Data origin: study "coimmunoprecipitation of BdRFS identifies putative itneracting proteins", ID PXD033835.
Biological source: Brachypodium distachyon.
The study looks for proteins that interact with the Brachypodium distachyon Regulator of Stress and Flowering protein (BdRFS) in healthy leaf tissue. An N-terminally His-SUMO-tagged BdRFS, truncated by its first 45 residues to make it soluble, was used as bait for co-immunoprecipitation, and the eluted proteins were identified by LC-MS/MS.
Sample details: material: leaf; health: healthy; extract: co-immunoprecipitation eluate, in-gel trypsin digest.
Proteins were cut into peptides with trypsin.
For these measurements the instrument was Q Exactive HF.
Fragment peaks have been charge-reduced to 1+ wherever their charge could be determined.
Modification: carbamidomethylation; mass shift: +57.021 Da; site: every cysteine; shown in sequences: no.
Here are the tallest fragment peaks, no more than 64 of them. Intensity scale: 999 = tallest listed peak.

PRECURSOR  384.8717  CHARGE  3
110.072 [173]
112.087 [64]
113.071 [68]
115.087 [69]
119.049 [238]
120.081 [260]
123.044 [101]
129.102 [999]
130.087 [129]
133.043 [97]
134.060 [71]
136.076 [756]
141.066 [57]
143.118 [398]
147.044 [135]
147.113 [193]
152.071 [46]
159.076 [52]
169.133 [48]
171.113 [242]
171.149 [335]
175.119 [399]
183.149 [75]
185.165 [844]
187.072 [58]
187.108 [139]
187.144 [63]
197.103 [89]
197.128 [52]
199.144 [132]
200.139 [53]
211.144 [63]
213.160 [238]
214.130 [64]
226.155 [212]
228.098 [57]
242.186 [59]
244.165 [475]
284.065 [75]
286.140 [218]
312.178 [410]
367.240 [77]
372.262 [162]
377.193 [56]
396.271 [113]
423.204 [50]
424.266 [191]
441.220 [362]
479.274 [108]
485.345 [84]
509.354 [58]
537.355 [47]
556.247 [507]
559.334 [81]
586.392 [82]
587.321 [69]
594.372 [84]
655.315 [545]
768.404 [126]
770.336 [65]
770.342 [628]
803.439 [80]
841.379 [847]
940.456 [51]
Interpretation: IVVADVDEHR - 99%
Mods: none
Calculated monoisotopic mass: 1151.5935 Da
Error: -0.2 ppm
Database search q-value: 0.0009
From protein: Enoyl reductase (ER) domain-containing protein (LOC100834423, I1I971)
Protein positions: 205-214
Neutral mass: 1151.593 Da
Order taken from the database: I1-V2
Identified fragments: immonium H 110.072 | immonium R-NH3 112.087 | y1 175.119 | a2 185.165 | b2 213.160 | internal-VAD 286.140 | y2 312.178 | y3 441.220 | y4 556.247 | y5 655.315 | y6 770.342 | y7 841.379 | y8 940.456